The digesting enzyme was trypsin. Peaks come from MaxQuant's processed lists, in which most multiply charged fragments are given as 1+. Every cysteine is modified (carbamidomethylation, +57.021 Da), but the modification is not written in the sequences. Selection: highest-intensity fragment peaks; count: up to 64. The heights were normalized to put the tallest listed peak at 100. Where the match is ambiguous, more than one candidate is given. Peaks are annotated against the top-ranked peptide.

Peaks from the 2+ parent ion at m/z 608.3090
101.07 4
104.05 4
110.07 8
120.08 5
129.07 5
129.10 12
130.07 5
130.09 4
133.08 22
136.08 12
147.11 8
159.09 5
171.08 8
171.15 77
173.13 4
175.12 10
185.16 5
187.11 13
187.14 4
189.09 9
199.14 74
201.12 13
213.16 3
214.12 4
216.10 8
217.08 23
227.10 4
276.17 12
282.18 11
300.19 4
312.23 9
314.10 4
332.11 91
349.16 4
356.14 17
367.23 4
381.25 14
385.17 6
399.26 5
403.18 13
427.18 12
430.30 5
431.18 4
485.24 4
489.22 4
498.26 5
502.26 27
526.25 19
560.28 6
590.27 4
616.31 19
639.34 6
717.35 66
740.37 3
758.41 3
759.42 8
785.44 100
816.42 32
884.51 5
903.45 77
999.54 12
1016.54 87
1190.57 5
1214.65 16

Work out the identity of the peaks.
y1: 147.11
y4: 430.30
y7: 785.44
y8: 884.51
y9: 999.54
b2: 217.08
b3: 332.11
b4: 431.18
y1-H2O: 129.10
y1-NH3: 130.09
b3-H2O: 314.10
a2: 189.09
a4: 403.18
internal DN(deam)VP: 427.18
internal PEEAV: 526.25
internal PEEAVI: 639.34

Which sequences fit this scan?
TDN(deam)VPEEAVIK (0.99)

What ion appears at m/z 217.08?
That peak, m/z 217.08, is b2: the first 2 residues (TD), charge 1+.

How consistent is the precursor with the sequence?
The mass error is +0.3 ppm, as the calculated m/z is 608.3088.

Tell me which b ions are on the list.
b2, b3 and b4.